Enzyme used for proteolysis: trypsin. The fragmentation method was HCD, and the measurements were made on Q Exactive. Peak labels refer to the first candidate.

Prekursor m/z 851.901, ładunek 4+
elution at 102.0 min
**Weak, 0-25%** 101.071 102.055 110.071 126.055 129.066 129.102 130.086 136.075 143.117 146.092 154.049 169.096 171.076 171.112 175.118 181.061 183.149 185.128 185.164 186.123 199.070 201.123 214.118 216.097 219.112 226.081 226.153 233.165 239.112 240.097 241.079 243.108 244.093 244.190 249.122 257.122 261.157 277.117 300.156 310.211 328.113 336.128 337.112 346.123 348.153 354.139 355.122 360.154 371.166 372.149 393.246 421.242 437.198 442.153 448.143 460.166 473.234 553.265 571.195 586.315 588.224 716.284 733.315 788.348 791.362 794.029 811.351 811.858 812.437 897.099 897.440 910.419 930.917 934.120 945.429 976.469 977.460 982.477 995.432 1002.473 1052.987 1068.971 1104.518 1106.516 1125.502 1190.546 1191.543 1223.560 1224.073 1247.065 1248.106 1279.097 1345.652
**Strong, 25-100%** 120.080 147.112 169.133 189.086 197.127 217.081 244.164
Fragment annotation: 101.071 = imm Q, 102.055 = imm E, 110.071 = imm H, 120.080 = imm F, 129.102 = y1-H2O, 130.086 = y1-NH3, 147.112 = y1, 189.086 = a2, 199.070 = b2-H2O, 217.081 = b2, 226.153 = y2-H2O, 244.164 = y2, 310.211 = internal-PVI, 328.113 = b3-H2O, 346.123 = b3, 354.139 = internal-ENQ-H2O, 371.166 = internal-NQQ, 372.149 = internal-ENQ, 442.153 = b4-H2O, 460.166 = b4, 473.234 = y4, 571.195 = b5-NH3, 586.315 = y5, 588.224 = b5, 716.284 = b6, 794.029 = y21+++, 897.099 = y24+++, 897.440 = y24+++ iso1, 945.429 = y17++, 976.469 = y9, 982.477 = y26+++, 1106.516 = y29+++, 1190.546 = y21++, 1345.652 = y12-H2O
Proposed peptide: SEENQQPVIFETIATHC[+57.0215]GHHIGTMTLNDPK [90%]
Mods: carbamidomethylation on C17
Matched intensity: 49%
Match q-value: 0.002
Neutral mass: 3403.575 Da